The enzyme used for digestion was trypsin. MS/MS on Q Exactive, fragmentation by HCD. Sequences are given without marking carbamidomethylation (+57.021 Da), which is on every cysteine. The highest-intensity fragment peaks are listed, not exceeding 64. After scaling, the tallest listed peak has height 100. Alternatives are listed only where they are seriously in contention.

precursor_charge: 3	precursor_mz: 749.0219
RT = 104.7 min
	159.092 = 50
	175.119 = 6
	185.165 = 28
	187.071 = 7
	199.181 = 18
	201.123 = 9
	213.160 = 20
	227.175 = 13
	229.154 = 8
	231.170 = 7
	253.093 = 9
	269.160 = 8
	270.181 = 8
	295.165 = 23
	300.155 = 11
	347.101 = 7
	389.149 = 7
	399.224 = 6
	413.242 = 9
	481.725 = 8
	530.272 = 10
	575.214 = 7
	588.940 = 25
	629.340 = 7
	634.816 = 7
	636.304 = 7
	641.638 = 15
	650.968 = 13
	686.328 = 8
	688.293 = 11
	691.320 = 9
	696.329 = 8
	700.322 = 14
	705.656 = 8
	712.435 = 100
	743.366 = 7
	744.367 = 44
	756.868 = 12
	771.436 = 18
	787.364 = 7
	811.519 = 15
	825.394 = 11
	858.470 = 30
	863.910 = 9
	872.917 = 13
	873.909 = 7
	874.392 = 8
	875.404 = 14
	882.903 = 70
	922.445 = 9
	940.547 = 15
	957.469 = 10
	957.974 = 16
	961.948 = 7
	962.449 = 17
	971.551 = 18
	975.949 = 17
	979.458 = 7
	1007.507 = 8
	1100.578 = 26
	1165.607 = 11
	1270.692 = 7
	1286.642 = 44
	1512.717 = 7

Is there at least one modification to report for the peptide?
No, none.

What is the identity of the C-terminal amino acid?
Leucine or isoleucine (L/I)

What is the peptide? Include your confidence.
RFPEVDMSQATHIHDWYL - 99%

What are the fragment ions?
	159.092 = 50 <immonium W>
	175.119 = 6 <?>
	185.165 = 28 <?>
	187.071 = 7 <?>
	199.181 = 18 <?>
	201.123 = 9 <?>
	213.160 = 20 <?>
	227.175 = 13 <?>
	229.154 = 8 <?>
	231.170 = 7 <?>
	253.093 = 9 <?>
	269.160 = 8 <?>
	270.181 = 8 <?>
	295.165 = 23 <y2>
	300.155 = 11 <?>
	347.101 = 7 <?>
	389.149 = 7 <?>
	399.224 = 6 <?>
	413.242 = 9 <?>
	481.725 = 8 <b8++>
	530.272 = 10 <b4>
	575.214 = 7 <?>
	588.940 = 25 <?>
	629.340 = 7 <b5>
	634.816 = 7 <?>
	636.304 = 7 <?>
	641.638 = 15 <?>
	650.968 = 13 <?>
	686.328 = 8 <?>
	688.293 = 11 <?>
	691.320 = 9 <b12-H2O++>
	696.329 = 8 <?>
	700.322 = 14 <b12++>
	705.656 = 8 <?>
	712.435 = 100 <?>
	743.366 = 7 <?>
	744.367 = 44 <b6>
	756.868 = 12 <b13++>
	771.436 = 18 <?>
	787.364 = 7 <?>
	811.519 = 15 <?>
	825.394 = 11 <b14++>
	858.470 = 30 <?>
	863.910 = 9 <?>
	872.917 = 13 <?>
	873.909 = 7 <b15-H2O++>
	874.392 = 8 <b15-NH3++>
	875.404 = 14 <b7>
	882.903 = 70 <b15++>
	922.445 = 9 <?>
	940.547 = 15 <?>
	957.469 = 10 <?>
	957.974 = 16 <?>
	961.948 = 7 <?>
	962.449 = 17 <b8>
	971.551 = 18 <?>
	975.949 = 17 <b16++>
	979.458 = 7 <?>
	1007.507 = 8 <?>
	1100.578 = 26 <?>
	1165.607 = 11 <?>
	1270.692 = 7 <?>
	1286.642 = 44 <?>
	1512.717 = 7 <b13>

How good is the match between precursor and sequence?
The error is +0.7 ppm, given a calculated m/z of 749.0214.

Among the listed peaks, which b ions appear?
b4, b5, b6, b7, b8, b12, b13, b14, b15 and b16.